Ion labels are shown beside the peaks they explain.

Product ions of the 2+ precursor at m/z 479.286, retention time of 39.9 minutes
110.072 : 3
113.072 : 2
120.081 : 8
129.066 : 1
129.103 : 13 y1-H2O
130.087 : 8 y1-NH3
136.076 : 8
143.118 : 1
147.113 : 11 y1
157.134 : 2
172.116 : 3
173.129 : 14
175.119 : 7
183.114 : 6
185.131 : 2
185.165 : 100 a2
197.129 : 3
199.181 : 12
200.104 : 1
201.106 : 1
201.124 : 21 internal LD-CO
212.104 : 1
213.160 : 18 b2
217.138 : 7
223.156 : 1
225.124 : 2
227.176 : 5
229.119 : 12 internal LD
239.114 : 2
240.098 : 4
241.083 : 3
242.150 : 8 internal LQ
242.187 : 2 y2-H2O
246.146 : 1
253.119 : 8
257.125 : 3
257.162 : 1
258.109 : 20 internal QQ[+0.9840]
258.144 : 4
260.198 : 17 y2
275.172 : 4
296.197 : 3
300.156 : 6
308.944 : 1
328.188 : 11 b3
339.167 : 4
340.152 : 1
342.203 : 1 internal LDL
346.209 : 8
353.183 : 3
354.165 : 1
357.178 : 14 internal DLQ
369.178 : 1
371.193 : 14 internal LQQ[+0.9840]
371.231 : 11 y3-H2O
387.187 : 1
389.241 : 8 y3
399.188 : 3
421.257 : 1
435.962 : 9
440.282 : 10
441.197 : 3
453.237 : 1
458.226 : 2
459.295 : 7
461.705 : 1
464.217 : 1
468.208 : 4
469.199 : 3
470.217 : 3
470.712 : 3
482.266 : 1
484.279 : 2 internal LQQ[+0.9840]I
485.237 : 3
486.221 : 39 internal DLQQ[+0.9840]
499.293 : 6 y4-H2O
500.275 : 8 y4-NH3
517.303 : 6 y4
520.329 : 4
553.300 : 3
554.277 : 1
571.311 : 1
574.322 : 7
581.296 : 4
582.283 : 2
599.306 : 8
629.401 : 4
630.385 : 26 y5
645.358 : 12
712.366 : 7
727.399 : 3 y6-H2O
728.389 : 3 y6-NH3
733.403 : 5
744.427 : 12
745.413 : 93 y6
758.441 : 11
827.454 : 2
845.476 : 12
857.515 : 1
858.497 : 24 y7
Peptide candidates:
#1 VLDLQQ[+0.9840]IK (0.98)
PTMs: deamidation on Q6 | Elemental formula: C43H76N10O14 | Calculated monoisotopic mass: 956.5542 Da | Intensity explained: 62% | Cleavages seen: 7 of 7 | From protein: 26S proteasome non-ATPase regulatory subunit 13 (PSMD13, Q9UNM6)

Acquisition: Sample: Homo sapiens. Digestion of the proteins employed trypsin. The experiment used HCD for fragmentation.